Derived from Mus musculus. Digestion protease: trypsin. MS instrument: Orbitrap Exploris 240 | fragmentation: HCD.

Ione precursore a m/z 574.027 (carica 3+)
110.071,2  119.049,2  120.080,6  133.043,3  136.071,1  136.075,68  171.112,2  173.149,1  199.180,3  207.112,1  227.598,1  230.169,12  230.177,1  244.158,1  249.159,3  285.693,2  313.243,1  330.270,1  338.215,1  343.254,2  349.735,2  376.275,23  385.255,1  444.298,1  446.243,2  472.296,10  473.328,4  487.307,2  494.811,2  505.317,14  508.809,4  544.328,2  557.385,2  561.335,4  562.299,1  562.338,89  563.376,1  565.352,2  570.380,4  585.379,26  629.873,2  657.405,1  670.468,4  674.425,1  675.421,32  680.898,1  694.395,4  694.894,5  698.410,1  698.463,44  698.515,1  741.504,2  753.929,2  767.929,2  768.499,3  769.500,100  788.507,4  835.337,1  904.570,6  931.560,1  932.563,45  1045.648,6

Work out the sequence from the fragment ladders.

For the precursor at m/z 574.027 in charge state 3+, the neutral mass is 1719.059 Da.

From the C-terminus, the y series, with water plus one proton (19.018) as its origin:
y1 376.275: +357.257 = K(+229.16)
y2 505.317: +129.042 = E
y3 562.338: +57.021 = G
y4 675.421: +113.083 = L/I
y5 788.507: +113.086 = L/I
Last y ion to whole peptide (MH+): 931.56 = an open gap

b-ion series, N-terminus onward, starting at 1.007 (a proton):
b1 343.254: +342.247 = L/I with the terminal +229.16
b2 472.296: +129.042 = E
b3 585.379: +113.083 = L/I
b4 698.463: +113.084 = L/I
b5 769.500: +71.037 = A
b6 932.563: +163.063 = Y
b7 1045.648: +113.085 = L/I

The matched peptide reads (+229.16)-LELLAYLLGEK(+229.16) and has a calculated mass of 1719.059 Da. The mass differences alone cannot distinguish L from I.

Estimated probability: 0.99
Marked peaks: 136.075 [imm. Y], 171.112 [LG internal], 230.169 [cleaved tag], 244.158 [y2-H2O++], 338.215 [y4++], 343.254 [b1], 376.275 [y1], 444.298 [a2], 472.296 [b2], 487.307 [y2-H2O], 505.317 [y2], 544.328 [y3-H2O], 557.385 [a3], 562.338 [y3], 585.379 [b3], 657.405 [y4-H2O], 670.468 [a4], 675.421 [y4], 680.898 [y10-NH3++], 698.463 [b4], 741.504 [a5], 769.500 [b5], 788.507 [y5], 904.570 [a6], 932.563 [b6], 1045.648 [b7]